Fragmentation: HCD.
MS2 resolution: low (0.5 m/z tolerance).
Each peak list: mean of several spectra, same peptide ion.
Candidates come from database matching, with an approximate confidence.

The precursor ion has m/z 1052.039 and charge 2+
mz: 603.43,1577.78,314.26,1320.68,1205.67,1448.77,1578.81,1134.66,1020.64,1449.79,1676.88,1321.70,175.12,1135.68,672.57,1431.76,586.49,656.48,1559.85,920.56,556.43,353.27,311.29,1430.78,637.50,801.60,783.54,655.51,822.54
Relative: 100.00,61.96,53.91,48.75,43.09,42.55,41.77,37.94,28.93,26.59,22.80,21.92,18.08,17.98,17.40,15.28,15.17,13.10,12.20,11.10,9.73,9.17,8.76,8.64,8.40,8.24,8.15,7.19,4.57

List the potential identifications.
LVTLVEQDANTNTTPFPSR
Assignment confidence: 99%

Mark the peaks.
175.12 y1 +R, 603.43 y5, 1020.64 y9, 1134.66 y10 +N, 1205.67 y11 +A, 1320.68 y12 +D, 1448.77 y13 +Q, 1577.78 y14 +E, 1676.88 y15 +V, 314.26 b3 +LVT, 655.51 b6 +LVE, 783.54 b7 +Q, 586.49 y5-NH3, 1430.78 y13-H2O, 1431.76 y13-NH3, 1559.85 y14-H2O, 637.50 b6-H2O, 1135.68 y10 iso1, 1321.70 y12 iso1, 1449.79 y13 iso1, 1578.81 y14 iso1

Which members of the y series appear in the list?
y1, y5, y9, y10, y11, y12, y13, y14 and y15.

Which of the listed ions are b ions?
b3, b6 and b7.